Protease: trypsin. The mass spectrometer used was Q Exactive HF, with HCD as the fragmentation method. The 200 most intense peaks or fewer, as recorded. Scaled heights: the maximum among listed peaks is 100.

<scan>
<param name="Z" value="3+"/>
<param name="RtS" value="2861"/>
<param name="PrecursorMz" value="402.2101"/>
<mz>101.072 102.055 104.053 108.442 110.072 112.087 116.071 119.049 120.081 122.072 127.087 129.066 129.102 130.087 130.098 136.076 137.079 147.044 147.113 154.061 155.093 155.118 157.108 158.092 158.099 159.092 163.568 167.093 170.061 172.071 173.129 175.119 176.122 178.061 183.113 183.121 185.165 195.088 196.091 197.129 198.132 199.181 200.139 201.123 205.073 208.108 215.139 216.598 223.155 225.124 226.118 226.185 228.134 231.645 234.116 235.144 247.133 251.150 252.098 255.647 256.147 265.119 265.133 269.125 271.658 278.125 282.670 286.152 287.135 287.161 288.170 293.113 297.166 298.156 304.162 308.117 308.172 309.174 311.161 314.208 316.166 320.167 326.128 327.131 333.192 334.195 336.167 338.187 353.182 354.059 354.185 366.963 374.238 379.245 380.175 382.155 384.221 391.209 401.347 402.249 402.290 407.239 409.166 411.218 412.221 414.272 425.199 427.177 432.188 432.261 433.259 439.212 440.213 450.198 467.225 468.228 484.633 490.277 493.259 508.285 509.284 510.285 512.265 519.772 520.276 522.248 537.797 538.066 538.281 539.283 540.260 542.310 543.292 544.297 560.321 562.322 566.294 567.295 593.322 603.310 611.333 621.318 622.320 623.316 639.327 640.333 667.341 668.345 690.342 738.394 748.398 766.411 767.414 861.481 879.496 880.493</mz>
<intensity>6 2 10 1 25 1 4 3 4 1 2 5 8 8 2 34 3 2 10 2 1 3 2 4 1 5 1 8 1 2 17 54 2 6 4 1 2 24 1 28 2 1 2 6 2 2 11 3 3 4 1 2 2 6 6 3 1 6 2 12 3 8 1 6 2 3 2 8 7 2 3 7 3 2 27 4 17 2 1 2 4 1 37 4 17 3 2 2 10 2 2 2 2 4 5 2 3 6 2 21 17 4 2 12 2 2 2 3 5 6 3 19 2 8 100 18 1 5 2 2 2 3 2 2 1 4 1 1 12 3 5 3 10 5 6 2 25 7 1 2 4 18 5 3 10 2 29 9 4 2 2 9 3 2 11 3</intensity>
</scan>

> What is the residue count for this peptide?
Peptide length = 10 residues.

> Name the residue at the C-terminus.
Arginine (R).

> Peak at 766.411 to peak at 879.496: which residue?
It works out to 113.085, which fits leucine or isoleucine (L/I) (residue mass 113.084).

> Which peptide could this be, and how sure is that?
MGHLVTVYER - near certain, 99%

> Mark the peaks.
- y1, 175.119
- y2, 304.162
- y3, 467.225
- y3^2+, 234.116
- y4, 566.294
- y5, 667.341
- y6, 766.411
- y7, 879.496
- b3, 326.128
- b3^2+, 163.568
- b4, 439.212
- b5, 538.281
- b6, 639.327
- b6^2+, 320.167
- b7, 738.394
- y1-H2O, 157.108
- y1-NH3, 158.092
- y2-H2O, 286.152
- y2-NH3, 287.135
- y3-NH3, 450.198
- y6-H2O, 748.398
- y7-H2O, 861.481
- b3-H2O, 308.117
- b6-H2O, 621.318
- b6-H2O^2+, 311.161
- a4, 411.218
- a5, 510.285
- a6, 611.333
- int(GH-CO), 167.093
- int(VT-CO), 173.129
- int(VT-H2O), 183.113
- int(GH), 195.088
- int(VT), 201.123
- int(HL-CO), 223.155
- int(HL), 251.150
- int(YE-CO), 265.119
- int(YE), 293.113
- int(GHL), 308.172
- int(LVT), 314.208
- int(GHLV), 407.239
- imm E, 102.055
- imm M, 104.053
- imm H, 110.072
- imm R-NH3, 112.087
- imm Y, 136.076
- imm Y 13C, 137.079
- y1 13C, 176.122
- int(GH) 13C, 196.091
- int(GHL) 13C, 309.174
- b3 13C, 327.131
- a4 13C, 412.221
- b4 13C, 440.213
- y3 13C, 468.228
- b5 13C, 539.283
- y4 13C, 567.295
- b6-H2O 13C, 622.320
- b6 13C, 640.333
- y5 13C, 668.345
- y6 13C, 767.414
- y7 13C, 880.493